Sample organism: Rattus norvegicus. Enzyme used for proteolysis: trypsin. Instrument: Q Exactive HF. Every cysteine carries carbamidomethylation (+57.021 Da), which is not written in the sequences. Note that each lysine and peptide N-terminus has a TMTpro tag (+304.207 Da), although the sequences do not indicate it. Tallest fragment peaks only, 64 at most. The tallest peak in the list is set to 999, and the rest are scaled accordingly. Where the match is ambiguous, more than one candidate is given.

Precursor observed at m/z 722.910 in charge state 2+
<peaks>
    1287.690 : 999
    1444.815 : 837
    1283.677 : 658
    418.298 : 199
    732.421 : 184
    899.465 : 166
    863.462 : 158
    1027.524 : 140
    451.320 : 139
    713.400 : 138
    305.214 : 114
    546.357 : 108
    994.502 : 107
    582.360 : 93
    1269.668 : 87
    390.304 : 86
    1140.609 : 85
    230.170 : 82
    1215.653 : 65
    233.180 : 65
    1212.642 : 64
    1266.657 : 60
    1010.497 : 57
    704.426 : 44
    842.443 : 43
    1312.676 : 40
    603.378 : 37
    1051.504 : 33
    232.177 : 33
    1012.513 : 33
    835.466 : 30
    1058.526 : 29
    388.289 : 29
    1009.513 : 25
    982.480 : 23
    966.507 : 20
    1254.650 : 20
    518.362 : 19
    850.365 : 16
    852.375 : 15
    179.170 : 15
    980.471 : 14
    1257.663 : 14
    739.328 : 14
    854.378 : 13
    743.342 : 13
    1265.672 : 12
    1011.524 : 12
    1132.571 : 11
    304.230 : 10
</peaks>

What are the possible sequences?
1. LQGEMMK | secure

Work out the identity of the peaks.
1444.82,prec
418.30,b1
732.42,b4
899.47,y5
863.46,b5
1027.52,y6
451.32,y1
713.40,y3
305.21,whole tag
546.36,b2
994.50,b6
582.36,y2
390.30,a1
1010.50,y6-17
704.43,a4
842.44,y4
603.38,b3
835.47,a5
1009.51,y6-18
966.51,a6
518.36,a2

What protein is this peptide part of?
Vesicle-associated membrane protein-associated protein A (Vapa, Q9Z270), residues 182 to 188.

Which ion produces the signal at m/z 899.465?
The m/z 899.465 peak is y5, meaning the last 5 residues (GEMMK), charge 1+.